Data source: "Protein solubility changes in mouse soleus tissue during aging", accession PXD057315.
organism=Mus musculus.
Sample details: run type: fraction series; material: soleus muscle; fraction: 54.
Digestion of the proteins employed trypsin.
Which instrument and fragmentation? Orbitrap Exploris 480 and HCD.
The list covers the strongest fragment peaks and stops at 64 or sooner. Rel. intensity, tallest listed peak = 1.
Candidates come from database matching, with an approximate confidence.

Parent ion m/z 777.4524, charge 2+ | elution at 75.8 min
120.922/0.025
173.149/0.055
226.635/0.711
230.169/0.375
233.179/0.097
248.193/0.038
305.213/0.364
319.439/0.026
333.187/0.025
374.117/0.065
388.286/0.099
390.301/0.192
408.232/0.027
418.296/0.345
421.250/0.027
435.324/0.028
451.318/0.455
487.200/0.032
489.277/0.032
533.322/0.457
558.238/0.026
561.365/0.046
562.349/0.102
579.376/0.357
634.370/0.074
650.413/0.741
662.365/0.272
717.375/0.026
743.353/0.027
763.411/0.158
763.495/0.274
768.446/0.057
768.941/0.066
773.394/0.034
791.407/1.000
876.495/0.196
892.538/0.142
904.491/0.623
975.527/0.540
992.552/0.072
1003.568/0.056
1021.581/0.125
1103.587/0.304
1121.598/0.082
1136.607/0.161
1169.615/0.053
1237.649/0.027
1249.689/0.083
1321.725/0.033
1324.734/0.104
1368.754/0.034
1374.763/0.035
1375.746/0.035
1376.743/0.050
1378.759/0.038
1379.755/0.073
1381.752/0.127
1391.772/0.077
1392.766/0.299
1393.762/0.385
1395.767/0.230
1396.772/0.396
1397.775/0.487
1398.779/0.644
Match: [+304.2071]-LDEEIAQK[+304.2071] 0.99
PTMs: a TMTpro tag on the N-terminus and a TMTpro tag on K8
Molecular formula: C56[13C]14H118N12[15N]4O22
Precursor mass error: -3.6 ppm
Matched intensity: 59%
Bond coverage: 7 of 7
Protein: Myosin-11 (Myh11, O08638)
Protein's organism: Mus musculus
Neutral mass: 1552.890 Da
Residues the ladder does not order: none
Annotation:
120.922/0.025 "unassigned"
173.149/0.055 "unassigned"
226.635/0.711 "unassigned"
230.169/0.375 "unassigned"
233.179/0.097 "unassigned"
248.193/0.038 "unassigned"
305.213/0.364 "cleaved tag"
319.439/0.026 "unassigned"
333.187/0.025 "unassigned"
374.117/0.065 "int DEE"
388.286/0.099 "unassigned"
390.301/0.192 "a1"
408.232/0.027 "unassigned"
418.296/0.345 "b1"
421.250/0.027 "unassigned"
435.324/0.028 "unassigned"
451.318/0.455 "y1"
487.200/0.032 "int DEEI"
489.277/0.032 "unassigned"
533.322/0.457 "b2"
558.238/0.026 "unassigned"
561.365/0.046 "y2-H2O"
562.349/0.102 "y2-NH3"
579.376/0.357 "y2"
634.370/0.074 "a3"
650.413/0.741 "y3"
662.365/0.272 "b3"
717.375/0.026 "unassigned"
743.353/0.027 "unassigned"
763.411/0.158 "a4"
763.495/0.274 "y4"
768.446/0.057 "parent-H2O++"
768.941/0.066 "parent-NH3++"
773.394/0.034 "b4-H2O"
791.407/1.000 "b4"
876.495/0.196 "a5"
892.538/0.142 "y5"
904.491/0.623 "b5"
975.527/0.540 "b6"
992.552/0.072 "unassigned"
1003.568/0.056 "y6-H2O"
1021.581/0.125 "y6"
1103.587/0.304 "b7"
1121.598/0.082 "unassigned"
1136.607/0.161 "y7"
1169.615/0.053 "unassigned"
1237.649/0.027 "unassigned"
1249.689/0.083 "unassigned"
1321.725/0.033 "unassigned"
1324.734/0.104 "unassigned"
1368.754/0.034 "unassigned"
1374.763/0.035 "unassigned"
1375.746/0.035 "unassigned"
1376.743/0.050 "unassigned"
1378.759/0.038 "unassigned"
1379.755/0.073 "unassigned"
1381.752/0.127 "unassigned"
1391.772/0.077 "unassigned"
1392.766/0.299 "unassigned"
1393.762/0.385 "unassigned"
1395.767/0.230 "unassigned"
1396.772/0.396 "unassigned"
1397.775/0.487 "unassigned"
1398.779/0.644 "unassigned"